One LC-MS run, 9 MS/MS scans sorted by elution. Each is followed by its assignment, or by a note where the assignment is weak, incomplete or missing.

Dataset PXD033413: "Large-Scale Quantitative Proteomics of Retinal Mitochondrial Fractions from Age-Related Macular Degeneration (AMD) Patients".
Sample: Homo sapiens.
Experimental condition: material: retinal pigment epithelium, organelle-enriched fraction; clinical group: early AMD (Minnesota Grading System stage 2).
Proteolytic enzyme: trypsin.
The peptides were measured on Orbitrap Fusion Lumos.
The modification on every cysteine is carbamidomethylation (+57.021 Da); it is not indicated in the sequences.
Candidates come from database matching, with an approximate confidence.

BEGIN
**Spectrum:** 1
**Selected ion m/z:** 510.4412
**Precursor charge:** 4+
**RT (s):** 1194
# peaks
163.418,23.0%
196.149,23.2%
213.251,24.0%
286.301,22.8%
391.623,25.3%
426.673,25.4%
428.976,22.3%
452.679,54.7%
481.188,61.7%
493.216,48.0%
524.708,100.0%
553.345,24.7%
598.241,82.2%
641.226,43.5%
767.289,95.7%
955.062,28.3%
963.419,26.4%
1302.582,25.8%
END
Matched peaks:
452.679	y7²⁺
481.188	y8²⁺
493.216	y4
524.708	y9²⁺
598.241	y10²⁺
767.289	y6
Sequences that fit:
1. TCHCNGNFSGHNCGTCR | 90%
Molecular formula: C76H115N31O28S4
Share of listed intensity explained: 58%
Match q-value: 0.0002
Precursor neutral mass: 2037.736 Da

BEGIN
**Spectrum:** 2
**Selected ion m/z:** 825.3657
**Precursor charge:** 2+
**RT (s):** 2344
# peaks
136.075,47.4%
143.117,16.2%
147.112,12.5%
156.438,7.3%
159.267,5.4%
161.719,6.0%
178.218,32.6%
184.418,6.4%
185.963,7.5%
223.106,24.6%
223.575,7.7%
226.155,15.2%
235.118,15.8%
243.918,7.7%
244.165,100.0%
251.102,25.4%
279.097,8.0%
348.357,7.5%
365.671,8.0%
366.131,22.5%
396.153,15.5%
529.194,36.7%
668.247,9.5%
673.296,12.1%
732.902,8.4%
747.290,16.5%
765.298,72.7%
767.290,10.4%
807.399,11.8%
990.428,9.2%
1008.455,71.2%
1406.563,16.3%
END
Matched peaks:
136.075	imm(Y)
147.112	y1
223.106	a2
226.155	y2-H2O
235.118	int PH
244.165	y2
251.102	b2
279.097	int YD
366.131	int SYD
396.153	b3-H2O
529.194	b4
673.296	y6
1008.455	y9
1406.563	b12
Sequences that fit:
1. YSYDIPHTCGPDPK | 90%
Molecular formula: C73H104N18O24S
Share of listed intensity explained: 63%
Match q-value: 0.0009
Precursor neutral mass: 1648.717 Da

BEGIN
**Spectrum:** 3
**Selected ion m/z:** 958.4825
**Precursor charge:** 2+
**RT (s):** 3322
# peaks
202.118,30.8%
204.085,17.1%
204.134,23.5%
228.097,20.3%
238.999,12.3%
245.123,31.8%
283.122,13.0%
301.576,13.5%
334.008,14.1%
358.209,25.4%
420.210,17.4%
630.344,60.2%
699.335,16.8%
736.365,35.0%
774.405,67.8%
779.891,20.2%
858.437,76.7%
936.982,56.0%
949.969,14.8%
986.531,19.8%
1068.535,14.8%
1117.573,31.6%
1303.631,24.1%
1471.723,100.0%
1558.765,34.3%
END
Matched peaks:
204.134	y2
420.210	y4
630.344	y6
736.365	y14²⁺
779.891	y15²⁺
858.437	y8
986.531	y9
1117.573	y10
1303.631	y12
1471.723	y14
1558.765	y15
Sequences that fit:
1. SRLSPAGEMKPMPLSEGK isolated at M+1 | 90%
Molecular formula: C81H139N23O26S2
Share of listed intensity explained: 56%
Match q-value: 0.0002
Precursor neutral mass: 1914.950 Da (M+1 peak)

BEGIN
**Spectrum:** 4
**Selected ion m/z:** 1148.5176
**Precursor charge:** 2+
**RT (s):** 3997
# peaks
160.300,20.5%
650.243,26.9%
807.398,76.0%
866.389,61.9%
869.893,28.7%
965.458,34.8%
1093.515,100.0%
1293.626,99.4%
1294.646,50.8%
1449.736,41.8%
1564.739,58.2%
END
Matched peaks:
866.389	y8
965.458	y9
1093.515	y11
1293.626	y13
1449.736	y15
1564.739	y16
Sequences that fit:
1. WEDGSRDGVSLGAVSSTEEASR isolated at M+1 | 90%
Molecular formula: C93H147N29O39
Share of listed intensity explained: 66%
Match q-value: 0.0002
Precursor neutral mass: 2295.021 Da (M+1 peak)

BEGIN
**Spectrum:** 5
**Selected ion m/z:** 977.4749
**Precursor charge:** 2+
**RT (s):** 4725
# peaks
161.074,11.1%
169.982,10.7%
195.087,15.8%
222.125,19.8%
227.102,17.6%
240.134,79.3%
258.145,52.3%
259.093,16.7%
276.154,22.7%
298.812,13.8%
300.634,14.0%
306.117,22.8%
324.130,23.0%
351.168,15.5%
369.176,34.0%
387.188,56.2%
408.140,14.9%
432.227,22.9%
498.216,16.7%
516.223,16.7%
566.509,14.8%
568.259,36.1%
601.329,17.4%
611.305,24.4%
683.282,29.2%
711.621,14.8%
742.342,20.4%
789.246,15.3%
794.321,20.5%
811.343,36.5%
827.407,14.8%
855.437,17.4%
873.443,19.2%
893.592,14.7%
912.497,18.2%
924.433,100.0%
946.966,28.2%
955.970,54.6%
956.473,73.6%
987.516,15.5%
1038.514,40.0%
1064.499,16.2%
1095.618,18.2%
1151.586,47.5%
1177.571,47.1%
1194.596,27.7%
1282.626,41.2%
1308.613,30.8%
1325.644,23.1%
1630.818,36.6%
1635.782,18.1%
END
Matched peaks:
240.134	b2-H2O
258.145	b2
259.093	int EE
276.154	y2
369.176	b3-H2O
387.188	b3
408.140	int Q[Deamidated]DY
498.216	b4-H2O
516.223	b4
568.259	y4
611.305	b5-H2O
683.282	y5
742.342	b6-H2O
794.321	y6-H2O
855.437	b7-H2O
873.443	b7
1064.499	y8-NH3
1177.571	y9-NH3
1194.596	y9
1308.613	y10-NH3
1325.644	y10
Sequences that fit:
1. EKEELMLRLQ[Deamidated]DYEEK | 90%
Molecular formula: C84H136N20O31S
Share of listed intensity explained: 44%
Precursor neutral mass: 1952.935 Da

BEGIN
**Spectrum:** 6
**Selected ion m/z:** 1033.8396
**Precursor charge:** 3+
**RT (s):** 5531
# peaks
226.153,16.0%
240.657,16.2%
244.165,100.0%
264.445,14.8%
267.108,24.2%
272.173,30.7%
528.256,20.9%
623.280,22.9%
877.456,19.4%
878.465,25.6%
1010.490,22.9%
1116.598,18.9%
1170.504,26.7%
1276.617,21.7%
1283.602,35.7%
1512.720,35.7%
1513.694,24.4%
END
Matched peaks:
226.153	y2-H2O
244.165	y2
267.108	b2
877.456	b7-NH3
878.465	b7-NH3 M+1
1010.490	y10
1170.504	y11
1283.602	y12
Sequences that fit:
1. EHFRKPVPPSPEDLSVICFTSGTTGDPK isolated at M+1 | 60%
2. another sequence or form | 40%
Precursor neutral mass: 3098.497 Da (M+1 peak)

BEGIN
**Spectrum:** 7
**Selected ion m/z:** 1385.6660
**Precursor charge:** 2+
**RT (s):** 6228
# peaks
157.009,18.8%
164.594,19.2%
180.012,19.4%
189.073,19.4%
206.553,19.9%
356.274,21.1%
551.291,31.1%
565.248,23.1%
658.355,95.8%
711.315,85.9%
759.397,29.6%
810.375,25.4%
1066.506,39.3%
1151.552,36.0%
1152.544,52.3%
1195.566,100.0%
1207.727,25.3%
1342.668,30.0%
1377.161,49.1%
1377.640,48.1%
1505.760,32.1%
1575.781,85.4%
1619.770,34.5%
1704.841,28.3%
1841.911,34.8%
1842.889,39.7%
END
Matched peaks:
551.291	y4
565.248	b5-NH3
711.315	y5
810.375	y6
1066.506	b9
1151.552	y9
1195.566	b10
1377.161	p-NH3²⁺
1575.781	y13
1619.770	b14
1704.841	y14
1841.911	y15
Sequences that fit:
1. CKPVN[Ammonia-loss]TFVHEPLVDVQNVCFQEK | 35%
2. another sequence or form | 65%
Precursor neutral mass: 2769.317 Da

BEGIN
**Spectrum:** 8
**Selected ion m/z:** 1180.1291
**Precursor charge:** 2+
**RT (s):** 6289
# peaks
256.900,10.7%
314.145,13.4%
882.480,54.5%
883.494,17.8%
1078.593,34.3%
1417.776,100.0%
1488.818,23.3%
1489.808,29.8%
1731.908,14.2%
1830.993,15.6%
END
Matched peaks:
882.480	y10
1078.593	y12
1417.776	y15
1488.818	y16
1731.908	y19
1830.993	y20
Sequences that fit:
1. AMRGIVN[Deamidated]GAAPELPVPTGGPAVGAR | 90%
Molecular formula: C102H171N31O31S
Share of listed intensity explained: 77%
Precursor neutral mass: 2358.244 Da

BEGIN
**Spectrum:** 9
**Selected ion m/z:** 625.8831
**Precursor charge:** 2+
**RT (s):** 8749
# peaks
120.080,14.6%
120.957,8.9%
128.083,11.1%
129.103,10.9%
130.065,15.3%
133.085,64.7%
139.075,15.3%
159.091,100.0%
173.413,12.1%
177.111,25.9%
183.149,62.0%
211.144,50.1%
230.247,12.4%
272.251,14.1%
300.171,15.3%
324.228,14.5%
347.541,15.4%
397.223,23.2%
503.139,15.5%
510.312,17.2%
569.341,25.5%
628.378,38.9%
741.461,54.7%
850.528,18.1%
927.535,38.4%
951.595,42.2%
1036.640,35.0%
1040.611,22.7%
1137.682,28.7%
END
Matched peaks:
159.091	imm(W)
183.149	a2
211.144	b2
300.171	int LW
324.228	b3
397.223	int PLW
510.312	b4
569.341	y10²⁺
628.378	y6
741.461	y7
927.535	y8
1040.611	y9
1137.682	y10
Sequences that fit:
1. IPLWLT[Dehydrated]GSLLR | 45%
2. IPLWLTGS[Dehydrated]LLR | 40%
3. another sequence or form | 15%
Precursor neutral mass: 1249.752 Da